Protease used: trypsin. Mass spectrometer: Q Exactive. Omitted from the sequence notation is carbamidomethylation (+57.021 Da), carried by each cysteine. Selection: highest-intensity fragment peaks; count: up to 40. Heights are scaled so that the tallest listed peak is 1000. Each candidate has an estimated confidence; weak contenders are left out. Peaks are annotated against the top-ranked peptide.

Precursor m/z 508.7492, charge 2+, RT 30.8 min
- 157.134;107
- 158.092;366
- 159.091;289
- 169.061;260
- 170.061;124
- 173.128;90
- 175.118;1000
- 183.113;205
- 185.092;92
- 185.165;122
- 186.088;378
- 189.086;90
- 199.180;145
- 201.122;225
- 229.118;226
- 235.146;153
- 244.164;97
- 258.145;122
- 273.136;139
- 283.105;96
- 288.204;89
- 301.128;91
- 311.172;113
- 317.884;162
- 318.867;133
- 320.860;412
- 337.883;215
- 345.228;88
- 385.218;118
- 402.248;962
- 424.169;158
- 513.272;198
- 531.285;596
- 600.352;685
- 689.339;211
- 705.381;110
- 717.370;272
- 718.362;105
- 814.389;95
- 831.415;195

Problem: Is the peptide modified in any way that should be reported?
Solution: No.

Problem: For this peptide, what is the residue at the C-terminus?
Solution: Arginine, i.e. R.

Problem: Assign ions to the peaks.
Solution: [(175.118, "y_1"), (402.248, "y_4"), (531.285, "y_5"), (186.088, "b_2"), (158.092, "a_2"), (159.091, "Imm-W"), (717.370, "y_6"), (169.061, "b_2-NH3"), (831.415, "y_7"), (273.136, "NW-CO internal"), (385.218, "y_4-NH3"), (283.105, "b_3-NH3"), (814.389, "y_7-NH3"), (301.128, "NW internal"), (288.204, "y_2"), (345.228, "y_3")]

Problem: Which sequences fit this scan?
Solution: ANNWEGGIR (0.99)

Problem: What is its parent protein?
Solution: Steryl-sulfatase (STS, P08842), residues 369 to 377.

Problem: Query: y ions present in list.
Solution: y1, y2, y3, y4, y5, y6 and y7.

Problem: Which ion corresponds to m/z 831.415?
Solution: That's y_7 at m/z 831.415, in other words the last 7 residues (NWEGGIR), charge 1+.

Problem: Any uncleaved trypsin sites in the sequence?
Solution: None.